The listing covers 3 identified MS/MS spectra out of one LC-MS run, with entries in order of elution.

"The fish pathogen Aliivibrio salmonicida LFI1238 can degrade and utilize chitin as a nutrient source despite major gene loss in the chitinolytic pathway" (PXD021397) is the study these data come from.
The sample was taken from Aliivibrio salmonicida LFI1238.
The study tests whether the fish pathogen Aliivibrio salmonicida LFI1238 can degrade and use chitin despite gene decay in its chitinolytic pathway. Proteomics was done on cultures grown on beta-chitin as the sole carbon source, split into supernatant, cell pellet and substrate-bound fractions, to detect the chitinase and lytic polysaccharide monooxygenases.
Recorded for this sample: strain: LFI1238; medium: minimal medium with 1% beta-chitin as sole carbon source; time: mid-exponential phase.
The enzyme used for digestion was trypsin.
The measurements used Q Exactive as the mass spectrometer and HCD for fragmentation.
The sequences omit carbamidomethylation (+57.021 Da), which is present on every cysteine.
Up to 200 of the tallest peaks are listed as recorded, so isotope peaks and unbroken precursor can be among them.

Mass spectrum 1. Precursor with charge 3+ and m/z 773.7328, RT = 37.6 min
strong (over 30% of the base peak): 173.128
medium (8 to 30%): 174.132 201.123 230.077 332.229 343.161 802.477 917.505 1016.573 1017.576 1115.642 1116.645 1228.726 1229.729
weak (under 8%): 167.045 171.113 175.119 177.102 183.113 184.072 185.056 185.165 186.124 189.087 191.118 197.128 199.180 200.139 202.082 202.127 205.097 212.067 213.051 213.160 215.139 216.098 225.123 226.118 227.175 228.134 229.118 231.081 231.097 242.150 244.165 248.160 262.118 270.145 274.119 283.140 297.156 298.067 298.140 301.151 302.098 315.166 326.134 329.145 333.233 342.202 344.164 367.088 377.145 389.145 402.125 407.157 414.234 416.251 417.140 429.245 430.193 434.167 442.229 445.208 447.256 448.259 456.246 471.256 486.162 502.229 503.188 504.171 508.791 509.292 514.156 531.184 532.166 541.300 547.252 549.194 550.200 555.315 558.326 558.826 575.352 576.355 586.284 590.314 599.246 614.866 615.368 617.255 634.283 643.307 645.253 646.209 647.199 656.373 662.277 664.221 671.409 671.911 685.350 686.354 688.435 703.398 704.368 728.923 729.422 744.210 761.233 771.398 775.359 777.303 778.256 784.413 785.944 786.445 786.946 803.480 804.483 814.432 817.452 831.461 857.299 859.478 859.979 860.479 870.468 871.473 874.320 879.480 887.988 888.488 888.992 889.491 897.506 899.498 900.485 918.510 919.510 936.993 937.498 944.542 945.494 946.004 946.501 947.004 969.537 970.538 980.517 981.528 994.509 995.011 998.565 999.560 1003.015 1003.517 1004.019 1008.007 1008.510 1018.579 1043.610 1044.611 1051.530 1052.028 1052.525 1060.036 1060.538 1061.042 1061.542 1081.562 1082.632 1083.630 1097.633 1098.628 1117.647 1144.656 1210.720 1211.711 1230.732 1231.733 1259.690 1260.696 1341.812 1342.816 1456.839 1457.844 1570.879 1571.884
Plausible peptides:
1. SLNDN(+0.98)GFNDILVVDNLKDGKK: 0.98
Formula: C100H163N27O36 | Monoisotopic mass: 2318.1754 Da | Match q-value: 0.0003 | Stretches of unproven order: S1-L2, G19-K21
Ions assigned:
173.128	a2
174.132	a2 isotope
177.102	int(GF-CO)
183.113	b2-H2O
185.165	int(LV-CO)
186.124	int(GK)
199.180	int(IL-CO)
200.139	int(LN-CO)
201.123	b2
202.082	int(ND-CO)
202.127	b2 isotope
205.097	int(GF)
213.160	int(LV)
227.175	int(IL)
228.134	int(LN)
229.118	int(DI)
230.077	int(ND)
231.081	int(ND) isotope
262.118	int(FN)
297.156	b3-H2O
298.140	b3-NH3
301.151	int(KDG)
315.166	b3
329.145	int(VDN)
332.229	y3
333.233	y3 isotope
342.202	int(DIL)
343.161	int(LND)
344.164	int(LND) isotope
377.145	int(FND)
402.125	int(NDN(+0.98)G)
414.234	int(LKDG)
429.245	y4-H2O
430.193	b4
434.167	int(N(+0.98)GFN)
442.229	int(VDNL)
447.256	y4
448.259	y4 isotope
456.246	int(NDIL)
471.256	int(DNLK)
508.791	y9++
509.292	y9++ isotope
558.326	y10++
558.826	y10++ isotope
575.352	y5
576.355	y5 isotope
614.866	y11++
615.368	y11++ isotope
671.409	y12++
671.911	y12++ isotope
688.435	y6
728.923	y13++
729.422	y13++ isotope
785.944	y14++
786.445	y14++ isotope
786.946	y14++ 2nd isotope
802.477	y7
803.480	y7 isotope
804.483	y7 2nd isotope
859.478	y15++
859.979	y15++ isotope
860.479	y15++ 2nd isotope
879.480	y16-NH3++
887.988	y16++
888.488	y16++ isotope
888.992	y16++ 2nd isotope
889.491	y16++ 3rd isotope
899.498	y8-H2O
900.485	y8-NH3
917.505	y8
918.510	y8 isotope
919.510	y8 2nd isotope
936.993	y17-NH3++
937.498	y17-NH3++ isotope
945.494	y17++
946.004	y17++ isotope
946.501	y17++ 2nd isotope
947.004	y17++ 3rd isotope
994.509	y18-NH3++
995.011	y18-NH3++ isotope
998.565	y9-H2O
999.560	y9-H2O isotope
1003.015	y18++
1003.517	y18++ isotope
1004.019	y18++ 2nd isotope
1016.573	y9
1017.576	y9 isotope
1018.579	y9 2nd isotope
1051.530	y19-NH3++
1052.028	y19-NH3++ isotope
1052.525	y19-NH3++ 2nd isotope
1060.036	y19++
1060.538	y19++ isotope
1061.042	y19++ 2nd isotope
1061.542	y19++ 3rd isotope
1097.633	y10-H2O
1098.628	y10-H2O isotope
1115.642	y10
1116.645	y10 isotope
1117.647	y10 2nd isotope
1210.720	y11-H2O
1228.726	y11
1229.729	y11 isotope
1230.732	y11 2nd isotope
1231.733	y11 3rd isotope
1341.812	y12
1342.816	y12 isotope
1456.839	y13
1457.844	y13 isotope
1570.879	y14
1571.884	y14 isotope

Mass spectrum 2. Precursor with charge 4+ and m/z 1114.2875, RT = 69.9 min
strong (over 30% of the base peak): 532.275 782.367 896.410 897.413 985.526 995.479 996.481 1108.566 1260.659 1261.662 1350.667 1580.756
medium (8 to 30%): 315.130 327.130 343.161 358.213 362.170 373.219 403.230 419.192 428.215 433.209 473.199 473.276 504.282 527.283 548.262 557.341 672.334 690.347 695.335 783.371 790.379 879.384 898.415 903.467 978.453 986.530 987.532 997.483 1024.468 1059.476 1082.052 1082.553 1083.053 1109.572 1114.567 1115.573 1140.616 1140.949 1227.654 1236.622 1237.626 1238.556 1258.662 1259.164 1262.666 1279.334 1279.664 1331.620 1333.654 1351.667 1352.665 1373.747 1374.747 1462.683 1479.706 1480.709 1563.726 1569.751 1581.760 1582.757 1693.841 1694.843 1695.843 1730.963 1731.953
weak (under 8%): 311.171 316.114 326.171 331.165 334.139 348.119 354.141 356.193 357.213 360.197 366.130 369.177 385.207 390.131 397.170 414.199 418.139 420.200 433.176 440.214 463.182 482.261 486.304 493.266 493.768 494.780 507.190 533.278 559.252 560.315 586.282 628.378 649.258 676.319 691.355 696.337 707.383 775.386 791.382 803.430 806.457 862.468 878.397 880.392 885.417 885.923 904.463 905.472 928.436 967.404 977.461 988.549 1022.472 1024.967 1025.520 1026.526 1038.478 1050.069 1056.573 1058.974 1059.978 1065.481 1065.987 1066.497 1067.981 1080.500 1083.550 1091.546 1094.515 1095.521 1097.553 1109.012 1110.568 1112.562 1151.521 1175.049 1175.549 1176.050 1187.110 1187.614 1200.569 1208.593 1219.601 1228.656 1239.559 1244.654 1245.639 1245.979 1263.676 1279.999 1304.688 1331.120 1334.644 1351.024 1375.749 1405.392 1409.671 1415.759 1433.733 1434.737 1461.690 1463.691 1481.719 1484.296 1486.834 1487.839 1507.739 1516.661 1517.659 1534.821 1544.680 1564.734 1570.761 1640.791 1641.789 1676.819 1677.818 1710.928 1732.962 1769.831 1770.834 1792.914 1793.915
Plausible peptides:
1. FDVGLSAITDVHDAQAEYDSVLANEVLTENQLVNSYEDLR picked at isotope +1: 0.90
2. FDVGLSAITDVHDAQAEYDSVLAN(+0.98)EVLTENQLVNSYEDLR: 0.10
The 1 Da shift has two readings: isotope or deamidation.
Formula: C193H298N50O71 | Monoisotopic mass: 4452.1245 Da | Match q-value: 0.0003 | Stretches of unproven order: F1-V3, S6-A7, T9-Q15, Y18-D19, V21-E25, Y36-E37, D38-R40
Ions assigned (first sequence):
315.130	int(DAQ)
343.161	int(NEV)
348.119	int(YDS-H2O)
356.193	int(NQL)
357.213	int(VGLS)
362.170	b3
366.130	int(YDS)
385.207	int(DVGL)
403.230	y3
414.199	int(ANEV)
419.192	b4
428.215	int(LANE)
473.199	int(TENQ)
504.282	a5
532.275	b5
533.278	b5 isotope
672.334	b7-H2O
690.347	b7
691.355	b7 isotope
695.335	y5
696.337	y5 isotope
782.367	y6
783.371	y6 isotope
803.430	b8
878.397	y7-H2O
879.384	y7-NH3
880.392	y7-NH3 isotope
885.417	b17++
885.923	b17++ isotope
896.410	y7
897.413	y7 isotope
898.415	y7 2nd isotope
977.461	y8-H2O
978.453	y8-NH3
995.479	y8
996.481	y8 isotope
997.483	y8 2nd isotope
1024.468	b19++
1024.967	b19++ isotope
1058.974	b20-H2O++
1059.476	b20-NH3++
1059.978	b20-NH3++ isotope
1067.981	b20++
1091.546	y9-NH3
1108.566	y9
1109.012	b21-NH3++
1109.572	y9 isotope
1110.568	y9 2nd isotope
1200.569	b23-H2O++
1219.601	y10-NH3
1236.622	y10
1237.626	y10 isotope
1331.120	b25++
1331.620	b25++ isotope
1350.667	y11
1351.667	y11 isotope
1352.665	y11 2nd isotope
1461.690	y12-H2O
1462.683	y12-NH3
1463.691	y12-NH3 isotope
1479.706	y12
1480.709	y12 isotope
1481.719	y12 2nd isotope
1563.726	y13-NH3
1564.734	y13-NH3 isotope
1569.751	b15
1570.761	b15 isotope
1580.756	y13
1581.760	y13 isotope
1582.757	y13 2nd isotope
1640.791	b16
1641.789	b16 isotope
1676.819	y14-NH3
1677.818	y14-NH3 isotope
1693.841	y14
1694.843	y14 isotope
1695.843	y14 2nd isotope
1769.831	b17
1770.834	b17 isotope
1792.914	y15
1793.915	y15 isotope

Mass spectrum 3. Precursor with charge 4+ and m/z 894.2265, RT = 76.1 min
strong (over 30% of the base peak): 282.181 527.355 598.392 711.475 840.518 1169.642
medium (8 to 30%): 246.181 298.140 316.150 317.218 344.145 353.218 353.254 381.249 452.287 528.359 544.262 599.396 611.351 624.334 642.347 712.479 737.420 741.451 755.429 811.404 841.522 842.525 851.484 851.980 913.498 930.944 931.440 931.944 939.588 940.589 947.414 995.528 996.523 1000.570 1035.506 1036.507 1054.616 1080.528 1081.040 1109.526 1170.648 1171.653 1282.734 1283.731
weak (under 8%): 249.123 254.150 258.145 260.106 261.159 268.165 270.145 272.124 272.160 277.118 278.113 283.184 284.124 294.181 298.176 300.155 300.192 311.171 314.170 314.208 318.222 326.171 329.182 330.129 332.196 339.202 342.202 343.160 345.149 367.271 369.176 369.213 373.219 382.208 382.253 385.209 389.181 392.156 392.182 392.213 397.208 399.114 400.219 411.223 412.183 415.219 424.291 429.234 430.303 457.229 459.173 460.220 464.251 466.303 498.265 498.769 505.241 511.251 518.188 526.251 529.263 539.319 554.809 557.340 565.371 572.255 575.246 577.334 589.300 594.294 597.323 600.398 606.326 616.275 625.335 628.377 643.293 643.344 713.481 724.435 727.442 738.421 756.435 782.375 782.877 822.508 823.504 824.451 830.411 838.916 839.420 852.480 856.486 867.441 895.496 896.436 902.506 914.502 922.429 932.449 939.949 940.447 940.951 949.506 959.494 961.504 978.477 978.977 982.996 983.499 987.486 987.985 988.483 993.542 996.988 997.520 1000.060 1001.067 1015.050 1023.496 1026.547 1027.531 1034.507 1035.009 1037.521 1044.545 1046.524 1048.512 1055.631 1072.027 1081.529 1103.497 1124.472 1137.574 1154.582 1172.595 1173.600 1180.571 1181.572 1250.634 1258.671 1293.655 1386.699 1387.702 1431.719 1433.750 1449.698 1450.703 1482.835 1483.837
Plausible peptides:
1. EKAAELLGTMQGGYNIDSLVSLLDDVELAPIAVK picked at isotope +1: 0.99
Formula: C158H262N38O53S | Monoisotopic mass: 3571.8695 Da | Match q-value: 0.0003 | Stretches of unproven order: E1-K2, G8-T9, G12-Y14, L19-V20, S21-L22, V33-K34
Ions assigned:
246.181	y2
254.150	int(LGT-H2O)
258.145	b2
260.106	int(MQ)
272.124	int(AAE)
272.160	int(LGT)
278.113	int(YN)
282.181	int(LAP)
283.184	int(LAP) isotope
298.140	int(IDS-H2O)
300.192	y3-NH3
311.171	b3-H2O
314.170	int(AEL)
314.208	int(SLL)
316.150	int(IDS)
317.218	y3
318.222	y3 isotope
329.182	b3
330.129	int(DDV)
342.202	int(LLD)
343.160	int(NID)
344.145	int(LDD)
345.149	int(LDD) isotope
353.218	int(APIA)
369.213	b7-H2O++
381.249	int(PIAV)
382.208	b4-H2O
382.253	int(PIAV) isotope
385.209	int(AAEL)
392.156	int(GGYN)
400.219	b4
411.223	int(ELAP)
415.219	int(DSLV)
429.234	int(IDSL)
430.303	y4
457.229	int(LLDD)
459.173	int(DDVE)
511.251	b5-H2O
527.355	y5
528.359	y5 isotope
529.263	b5
598.392	y6
599.396	y6 isotope
600.398	y6 2nd isotope
624.334	b6-H2O
625.335	b6-H2O isotope
642.347	b6
643.344	b6 isotope
711.475	y7
712.479	y7 isotope
713.481	y7 2nd isotope
737.420	b7-H2O
738.421	b7-H2O isotope
755.429	b7
756.435	b7 isotope
782.375	b15++
782.877	b15++ isotope
822.508	y8-H2O
823.504	y8-H2O isotope
830.411	b16-NH3++
838.916	b16++
839.420	b16++ isotope
840.518	y8
841.522	y8 isotope
842.525	y8 2nd isotope
896.436	b17++
913.498	b9
914.502	b9 isotope
930.944	b18-H2O++
931.440	b18-NH3++
931.944	b18-NH3++ isotope
932.449	b18-NH3++ 2nd isotope
939.588	y9
939.949	b18++
940.447	b18++ isotope
940.589	y9 isotope
940.951	b18++ 2nd isotope
987.486	b19-H2O++
987.985	b19-NH3++
988.483	b19-NH3++ isotope
1044.545	b10
1054.616	y10
1080.528	b21-H2O++
1137.574	b22-NH3++
1154.582	b11-H2O
1169.642	y11
1170.648	y11 isotope
1171.653	y11 2nd isotope
1172.595	b11
1173.600	b11 isotope
1282.734	y12
1283.731	y12 isotope
1431.719	b27++
1449.698	b14
1450.703	b14 isotope
1482.835	y14
1483.837	y14 isotope